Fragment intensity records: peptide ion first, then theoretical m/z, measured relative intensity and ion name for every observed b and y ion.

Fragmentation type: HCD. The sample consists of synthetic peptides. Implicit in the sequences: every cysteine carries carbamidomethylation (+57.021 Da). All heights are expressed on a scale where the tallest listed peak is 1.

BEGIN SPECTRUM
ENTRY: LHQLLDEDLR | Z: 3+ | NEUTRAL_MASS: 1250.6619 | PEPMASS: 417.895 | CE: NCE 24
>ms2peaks
175.119,0.14 y1
246.650,0.02 b4^2+
251.150,0.24 b2
288.203,0.67 y2
303.192,0.03 b5^2+
324.153,0.06 y5^2+
360.706,0.04 b6^2+
379.209,0.55 b3
380.695,0.02 y6^2+
403.230,0.37 y3
492.293,1.00 b4
532.273,0.33 y4
605.377,0.11 b5
647.299,0.93 y5
720.404,0.07 b6
760.384,0.03 y6
END SPECTRUM

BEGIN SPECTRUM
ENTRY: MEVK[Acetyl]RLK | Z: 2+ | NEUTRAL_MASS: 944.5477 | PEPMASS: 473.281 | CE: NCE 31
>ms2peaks
147.113,0.12 y1
260.197,0.04 y2
261.090,0.56 b2
343.240,0.32 y5^2+
343.686,0.05 b5^2+
360.159,0.03 b3
407.761,0.23 y6^2+
416.298,0.13 y3
586.404,0.45 y4
685.472,1.00 y5
799.449,0.06 b6
814.515,0.65 y6
END SPECTRUM

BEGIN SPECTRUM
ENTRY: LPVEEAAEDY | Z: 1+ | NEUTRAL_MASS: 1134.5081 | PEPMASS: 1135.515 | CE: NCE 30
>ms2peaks
211.144,0.52 b2
297.108,0.15 y2
310.213,0.40 b3
439.255,0.70 b4
568.298,1.00 b5
639.335,0.91 b6
710.372,0.46 b7
839.415,0.25 b8
954.441,0.29 b9
1022.431,0.10 y9
END SPECTRUM